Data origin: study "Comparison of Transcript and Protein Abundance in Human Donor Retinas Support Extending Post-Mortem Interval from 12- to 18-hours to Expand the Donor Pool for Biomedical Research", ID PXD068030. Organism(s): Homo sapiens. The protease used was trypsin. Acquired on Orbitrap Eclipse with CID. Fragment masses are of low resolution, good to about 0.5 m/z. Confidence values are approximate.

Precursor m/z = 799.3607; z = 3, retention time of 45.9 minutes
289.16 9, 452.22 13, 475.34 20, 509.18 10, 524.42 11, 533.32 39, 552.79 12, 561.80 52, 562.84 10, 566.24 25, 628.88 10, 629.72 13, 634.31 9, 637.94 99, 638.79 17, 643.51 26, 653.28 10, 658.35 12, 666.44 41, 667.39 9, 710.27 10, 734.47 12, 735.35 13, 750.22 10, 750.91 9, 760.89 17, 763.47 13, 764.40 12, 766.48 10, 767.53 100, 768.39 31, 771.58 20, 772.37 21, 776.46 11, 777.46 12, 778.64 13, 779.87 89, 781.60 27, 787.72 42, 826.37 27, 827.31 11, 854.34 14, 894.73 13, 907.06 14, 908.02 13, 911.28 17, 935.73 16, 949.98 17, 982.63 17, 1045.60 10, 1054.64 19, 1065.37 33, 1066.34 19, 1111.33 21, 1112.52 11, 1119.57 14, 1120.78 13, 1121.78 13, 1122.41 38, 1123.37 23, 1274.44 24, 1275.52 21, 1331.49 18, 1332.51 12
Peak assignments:
289.16: y3
452.22: b1 or y4
509.18: y5 or b2
533.32: y13^2+
552.79: y14-H2O^2+
561.80: y14^2+
566.24: y6 or b3
634.31: y15-H2O^2+
637.94: b10^2+
643.51: y15^2+
653.28: y7
666.44: b11^2+
710.27: y8
734.47: b13-H2O^2+
750.22: y9-NH3
826.37: b5
827.31: b5 M+1
854.34: y10
907.06: b18-H2O^2+ or y21-H2O^2+
911.28: y11
1045.60: b21-H2O^2+
1054.64: b21^2+
1065.37: y13
1066.34: y13 M+1
1111.33: b23^2+ or b9
1122.41: y14
1123.37: y14 M+1
1274.44: b10
1275.52: b10 M+1
1331.49: b11
1332.51: b11 M+1
First choice: (tmtpro)-M(ox)GGPYGGGNYGPGGSGGSGGYGGR 90% or (tmtpro)-MGGP(ox)YGGGNYGPGGSGGSGGYGGR 10%
The peaks do not settle the modification site.
Modifications: a TMTpro tag on the N-terminus and oxidation on M1 | Monoisotopic mass: 2395.0572 Da | Precursor error: +1.3 ppm | Cleavages seen: 9 of 23 | Order not fixed by the main ion series: M1-Y5, G6-N9, P12-G13, S15-G16, S18-Y21, G22-R24